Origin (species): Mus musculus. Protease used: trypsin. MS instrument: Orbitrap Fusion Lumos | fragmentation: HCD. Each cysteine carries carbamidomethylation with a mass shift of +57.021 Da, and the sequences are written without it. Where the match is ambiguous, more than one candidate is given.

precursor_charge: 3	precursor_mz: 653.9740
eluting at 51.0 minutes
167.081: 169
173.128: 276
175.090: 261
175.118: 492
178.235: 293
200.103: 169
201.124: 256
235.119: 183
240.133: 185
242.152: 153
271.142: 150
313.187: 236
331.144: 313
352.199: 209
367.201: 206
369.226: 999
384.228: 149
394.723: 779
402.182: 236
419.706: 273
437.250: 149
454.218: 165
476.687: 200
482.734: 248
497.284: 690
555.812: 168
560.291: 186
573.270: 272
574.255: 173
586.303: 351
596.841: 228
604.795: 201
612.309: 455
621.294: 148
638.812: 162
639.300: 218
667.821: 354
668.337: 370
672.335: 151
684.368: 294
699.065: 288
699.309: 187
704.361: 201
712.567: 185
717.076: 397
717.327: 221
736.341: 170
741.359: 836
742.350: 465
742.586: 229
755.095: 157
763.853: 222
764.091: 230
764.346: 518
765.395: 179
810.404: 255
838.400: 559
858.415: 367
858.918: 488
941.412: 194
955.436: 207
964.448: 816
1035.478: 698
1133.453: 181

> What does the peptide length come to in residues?
19 amino acid residues.

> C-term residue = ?
R (arginine).

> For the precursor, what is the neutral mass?
1958.900 Da, found by subtracting 1.00728 from the m/z and multiplying the difference by 3.

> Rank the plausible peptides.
{"MAQALALQAGS(ph)PEDGAPPR": "99%"}

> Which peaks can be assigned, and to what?
175.12 -> y1, 369.23 -> y3, 497.28 -> y5, 612.31 -> y6, 741.36 -> y7, 838.40 -> y8, 419.71 -> y8++, 1133.45 -> y11, 331.14 -> b3, 402.18 -> b4, 586.30 -> b6, 352.20 -> y3-NH3, 454.22 -> y9-H3PO4++, 964.45 -> y10-H3PO4, 482.73 -> y10-H3PO4++, 1035.48 -> y11-H3PO4, 638.81 -> y13-H3PO4++, 175.09 -> a2, 200.10 -> int AQ, 242.15 -> int LQ, 271.14 -> int AQA, 313.19 -> int QAL

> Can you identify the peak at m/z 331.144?
The ion b3 gives the peak at m/z 331.144; it corresponds to the first 3 residues (MAQ), charge 1+.